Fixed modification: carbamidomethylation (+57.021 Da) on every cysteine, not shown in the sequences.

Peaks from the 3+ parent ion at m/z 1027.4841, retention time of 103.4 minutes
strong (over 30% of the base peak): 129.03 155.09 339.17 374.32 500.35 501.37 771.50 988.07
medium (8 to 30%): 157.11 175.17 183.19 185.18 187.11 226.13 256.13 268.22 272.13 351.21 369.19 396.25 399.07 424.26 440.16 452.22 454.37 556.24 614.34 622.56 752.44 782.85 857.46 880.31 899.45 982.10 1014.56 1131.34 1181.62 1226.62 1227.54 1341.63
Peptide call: ALESGLAAGECAIAALQNGGPDDFTNYAQR
Posterior probability: 0.60
Ion assignments: 374.32 = y3; 175.17 = y1; 899.45 = y7 or b10; 157.11 = a2 or y1-H2O; 185.18 = b2; 752.44 = y6; 1014.56 = y8; 1226.62 = y10; 622.56 = b13^2+; 1227.54 = y10 M+1

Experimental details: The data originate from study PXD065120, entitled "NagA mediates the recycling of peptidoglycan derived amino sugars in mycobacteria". organism=Mycolicibacterium smegmatis. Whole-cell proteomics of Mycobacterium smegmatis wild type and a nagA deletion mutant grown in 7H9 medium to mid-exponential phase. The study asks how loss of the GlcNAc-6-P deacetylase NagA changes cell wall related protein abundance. Sample conditions: material: whole cells; medium: Middlebrook 7H9; time: mid-exponential phase (OD600 0.8); genotype: nagA deletion mutant. The peptides result from digestion with trypsin. Mass spectrometer used: Orbitrap Fusion. Fragments were measured at unit resolution, so match them within 0.5 m/z.